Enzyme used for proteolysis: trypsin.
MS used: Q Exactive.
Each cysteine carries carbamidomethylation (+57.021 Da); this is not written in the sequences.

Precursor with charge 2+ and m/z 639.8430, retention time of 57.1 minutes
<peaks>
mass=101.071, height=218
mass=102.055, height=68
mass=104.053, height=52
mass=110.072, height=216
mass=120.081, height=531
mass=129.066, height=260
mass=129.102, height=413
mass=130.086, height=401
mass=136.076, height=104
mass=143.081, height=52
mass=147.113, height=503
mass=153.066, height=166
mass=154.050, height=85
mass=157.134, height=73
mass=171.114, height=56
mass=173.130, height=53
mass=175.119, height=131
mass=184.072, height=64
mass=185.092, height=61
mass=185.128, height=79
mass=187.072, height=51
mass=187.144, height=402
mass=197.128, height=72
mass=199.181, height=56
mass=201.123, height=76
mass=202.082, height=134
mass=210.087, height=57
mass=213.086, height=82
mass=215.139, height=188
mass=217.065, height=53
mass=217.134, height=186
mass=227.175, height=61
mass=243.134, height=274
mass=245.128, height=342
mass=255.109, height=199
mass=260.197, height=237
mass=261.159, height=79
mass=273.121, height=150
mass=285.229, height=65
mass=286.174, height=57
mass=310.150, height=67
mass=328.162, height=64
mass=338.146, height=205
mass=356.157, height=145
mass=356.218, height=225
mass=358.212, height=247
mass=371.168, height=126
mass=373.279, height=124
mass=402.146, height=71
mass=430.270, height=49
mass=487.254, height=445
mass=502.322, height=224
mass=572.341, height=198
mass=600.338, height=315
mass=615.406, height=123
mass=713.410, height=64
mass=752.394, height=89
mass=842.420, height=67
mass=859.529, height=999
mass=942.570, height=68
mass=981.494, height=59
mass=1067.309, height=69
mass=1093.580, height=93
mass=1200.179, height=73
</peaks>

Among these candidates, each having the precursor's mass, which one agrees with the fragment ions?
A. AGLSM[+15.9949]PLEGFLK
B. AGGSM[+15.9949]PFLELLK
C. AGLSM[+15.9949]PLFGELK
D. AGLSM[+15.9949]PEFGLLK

B
Count the b and y ions that match: 3 for A, 10 for B, 3 for C and 4 for D.

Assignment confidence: firm
Fragment matches:
  147.11 y1
  260.20 y2
  373.28 y3
  502.32 y4
  615.41 y5
  859.53 y7
  430.27 y7²⁺
  1093.58 y9
  129.07 b2
  273.12 b4
  129.10 y1-H2O
  130.09 y1-NH3
  942.57 y8-CH4SO
  255.11 b4-H2O
  356.16 b5-CH4SO
  402.15 b5-H2O
  101.07 a2
  184.07 internal GGS-H2O
  202.08 internal GGS
  356.22 internal LEL
  358.21 internal PFL
  487.25 internal PFLE
  600.34 internal PFLEL
  102.06 E immonium
  104.05 M immonium
  120.08 F immonium